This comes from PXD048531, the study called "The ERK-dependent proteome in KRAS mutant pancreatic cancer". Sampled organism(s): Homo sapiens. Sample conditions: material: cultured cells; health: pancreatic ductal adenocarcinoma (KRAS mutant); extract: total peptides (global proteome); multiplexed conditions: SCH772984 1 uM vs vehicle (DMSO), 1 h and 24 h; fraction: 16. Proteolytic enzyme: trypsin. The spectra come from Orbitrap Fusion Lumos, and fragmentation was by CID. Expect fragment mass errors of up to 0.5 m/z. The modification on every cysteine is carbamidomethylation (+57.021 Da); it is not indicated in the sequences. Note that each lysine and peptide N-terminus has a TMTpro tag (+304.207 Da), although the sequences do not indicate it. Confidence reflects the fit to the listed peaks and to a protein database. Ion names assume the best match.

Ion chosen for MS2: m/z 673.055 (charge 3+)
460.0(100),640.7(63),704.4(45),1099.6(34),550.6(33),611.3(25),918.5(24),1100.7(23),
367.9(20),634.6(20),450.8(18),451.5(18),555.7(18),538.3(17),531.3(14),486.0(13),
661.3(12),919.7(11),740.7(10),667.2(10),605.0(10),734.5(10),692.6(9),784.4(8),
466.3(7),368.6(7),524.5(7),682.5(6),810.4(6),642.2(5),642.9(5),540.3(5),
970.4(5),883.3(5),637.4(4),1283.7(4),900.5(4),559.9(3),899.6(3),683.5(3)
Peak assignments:
mz,ion
451.5,y1
538.3,y2
637.4,y3
734.5,y4
367.9,y4++
918.5,y6
460.0,y6++
524.5,y7++
559.9,y8++
692.6,y11++
899.6,b6
970.4,b7
486.0,b7++
1099.6,b8
550.6,b8++
1283.7,b10
642.2,b10++
784.4,b13++
900.5,y6-H2O
810.4,b5-H2O
740.7,b12++ or y12-NH3++
667.2,prec-H2O+++
1100.7,b8 13C
Possible identities:
  ESLPPAAEPSPVSK | secure
Mods: only the fixed ones
Molecular formula: C78[13C]14H151N17[15N]4O28
Theoretical neutral mass: 2016.1389 Da
Protein: p21-activated protein kinase-interacting protein 1 (PAK1IP1, Q9NWT1)
Residues: 311-324
Neutral mass: 2016.143 Da
Order not shown by the fragments: E1-L3, P4-A6, P9-S10